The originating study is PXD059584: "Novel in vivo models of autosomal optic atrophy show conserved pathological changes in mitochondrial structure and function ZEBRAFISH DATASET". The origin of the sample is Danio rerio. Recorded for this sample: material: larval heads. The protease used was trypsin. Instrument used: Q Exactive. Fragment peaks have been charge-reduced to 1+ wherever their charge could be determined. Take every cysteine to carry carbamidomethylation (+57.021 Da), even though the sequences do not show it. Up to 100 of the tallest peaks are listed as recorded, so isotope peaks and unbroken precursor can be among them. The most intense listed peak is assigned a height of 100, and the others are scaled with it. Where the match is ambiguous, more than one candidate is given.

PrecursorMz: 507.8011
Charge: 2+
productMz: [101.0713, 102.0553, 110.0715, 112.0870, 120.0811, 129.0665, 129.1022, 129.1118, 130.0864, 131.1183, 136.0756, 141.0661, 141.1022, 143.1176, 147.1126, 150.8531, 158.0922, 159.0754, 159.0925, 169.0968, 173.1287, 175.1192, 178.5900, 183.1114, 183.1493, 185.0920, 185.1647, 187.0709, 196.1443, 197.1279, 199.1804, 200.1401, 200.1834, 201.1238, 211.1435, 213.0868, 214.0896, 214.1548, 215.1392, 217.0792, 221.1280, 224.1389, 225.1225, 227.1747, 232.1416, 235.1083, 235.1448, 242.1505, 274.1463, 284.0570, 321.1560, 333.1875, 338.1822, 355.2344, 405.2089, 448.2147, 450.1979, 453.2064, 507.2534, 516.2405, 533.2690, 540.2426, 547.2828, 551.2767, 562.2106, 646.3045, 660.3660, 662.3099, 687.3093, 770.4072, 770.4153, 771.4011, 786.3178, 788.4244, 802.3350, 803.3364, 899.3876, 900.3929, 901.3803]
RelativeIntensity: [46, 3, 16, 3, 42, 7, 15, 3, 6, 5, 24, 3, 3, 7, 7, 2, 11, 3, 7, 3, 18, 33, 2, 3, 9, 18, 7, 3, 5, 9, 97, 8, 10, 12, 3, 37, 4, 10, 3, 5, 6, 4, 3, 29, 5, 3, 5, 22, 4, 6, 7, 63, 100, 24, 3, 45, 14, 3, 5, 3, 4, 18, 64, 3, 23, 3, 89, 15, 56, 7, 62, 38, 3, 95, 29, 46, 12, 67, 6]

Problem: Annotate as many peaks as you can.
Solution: imm Q (101.0713), imm R-NH3 (112.0870), imm R (129.1118), int TG-H2O (141.0661), y1-NH3 (158.0922), int TG (159.0754), y1 (175.1192), a2 (199.1804), a2 iso1 (200.1834), int LQ-CO (214.1548), b2 (227.1747), y2 (232.1416), int LQ (242.1505), y5^2+ (274.1463), y3 (333.1875), b3 (355.2344), y4 (448.2147), y5 (547.2828), y6 (660.3660), y7-H2O (770.4153), y7-NH3 (771.4011), y7 (788.4244)

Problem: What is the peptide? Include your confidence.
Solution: LLQLVDTGR 0.99

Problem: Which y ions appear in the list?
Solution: y1, y2, y3, y4, y5, y6 and y7.

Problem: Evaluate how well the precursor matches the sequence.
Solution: Error +0.7 ppm vs. calculated m/z 507.8007.

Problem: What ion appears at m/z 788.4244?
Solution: m/z 788.4244 is due to y7, that is, the last 7 residues (QLVDTGR), charge 1+.

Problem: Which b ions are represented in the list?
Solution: b2 and b3.